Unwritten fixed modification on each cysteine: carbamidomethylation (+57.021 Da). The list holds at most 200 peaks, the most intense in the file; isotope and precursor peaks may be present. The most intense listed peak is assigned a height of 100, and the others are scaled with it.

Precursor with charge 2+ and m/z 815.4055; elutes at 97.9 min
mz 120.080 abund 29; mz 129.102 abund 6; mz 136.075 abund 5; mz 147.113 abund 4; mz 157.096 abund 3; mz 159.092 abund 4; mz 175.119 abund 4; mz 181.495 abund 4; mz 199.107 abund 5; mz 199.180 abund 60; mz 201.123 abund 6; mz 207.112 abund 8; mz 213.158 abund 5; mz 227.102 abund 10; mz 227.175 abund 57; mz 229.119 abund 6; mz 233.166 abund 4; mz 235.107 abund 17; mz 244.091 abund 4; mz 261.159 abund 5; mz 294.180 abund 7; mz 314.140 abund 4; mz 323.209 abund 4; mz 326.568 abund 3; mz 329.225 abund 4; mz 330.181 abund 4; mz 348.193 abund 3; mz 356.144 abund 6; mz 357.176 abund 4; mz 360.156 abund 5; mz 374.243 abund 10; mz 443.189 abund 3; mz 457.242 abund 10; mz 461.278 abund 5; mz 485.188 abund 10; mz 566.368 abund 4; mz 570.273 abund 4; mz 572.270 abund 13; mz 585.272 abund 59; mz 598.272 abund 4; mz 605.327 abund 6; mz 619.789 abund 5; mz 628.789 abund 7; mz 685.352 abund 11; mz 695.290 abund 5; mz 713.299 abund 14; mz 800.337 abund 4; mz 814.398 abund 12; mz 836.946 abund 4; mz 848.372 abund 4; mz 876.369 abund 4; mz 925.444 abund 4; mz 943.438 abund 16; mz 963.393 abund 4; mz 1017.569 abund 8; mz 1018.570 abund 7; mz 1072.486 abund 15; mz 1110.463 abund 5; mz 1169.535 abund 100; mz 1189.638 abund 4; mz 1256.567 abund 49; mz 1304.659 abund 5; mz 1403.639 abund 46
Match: LLFSPEEEIDYFK (99%)
PTMs: none
Chemical formula: C78H112N14O24
Calculated mass: 1628.7974 Da
Precursor mass error: -0.6 ppm
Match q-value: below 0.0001
Protein: Myosin H (TGME49_243250, A0A125YQD4)
Location: 333-345
Species: Toxoplasma gondii
Precursor neutral mass: 1628.796 Da
Order not shown by the fragments: none
Ions assigned: 120.08 immonium F, 129.10 y1-H2O, 136.08 immonium Y, 147.11 y1, 199.11 internal-PE-CO, 199.18 a2, 201.12 internal-ID-CO, 207.11 internal-FS-CO, 227.10 internal-PE, 227.18 b2, 229.12 internal-ID, 233.17 internal-LF-CO, 235.11 internal-FS, 261.16 internal-LF, 294.18 y2, 330.18 internal-LFS-H2O, 348.19 internal-LFS, 356.14 internal-PEE, 374.24 b3, 457.24 y3, 461.28 b4, 485.19 internal-PEEE, 572.27 y4, 585.27 y9^2+, 598.27 internal-PEEEI, 619.79 y10-H2O^2+, 628.79 y10^2+, 685.35 y5, 713.30 internal-PEEEID, 943.44 y7, 1072.49 y8, 1169.54 y9, 1256.57 y10, 1403.64 y11

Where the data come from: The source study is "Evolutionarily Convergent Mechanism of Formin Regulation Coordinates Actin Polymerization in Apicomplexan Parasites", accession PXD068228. Derived from Toxoplasma gondii ME49. Recorded for this sample: strain: ME49; extract: in-gel tryptic digest. Proteolysis was carried out with trypsin. Instrument for these spectra: Orbitrap Eclipse.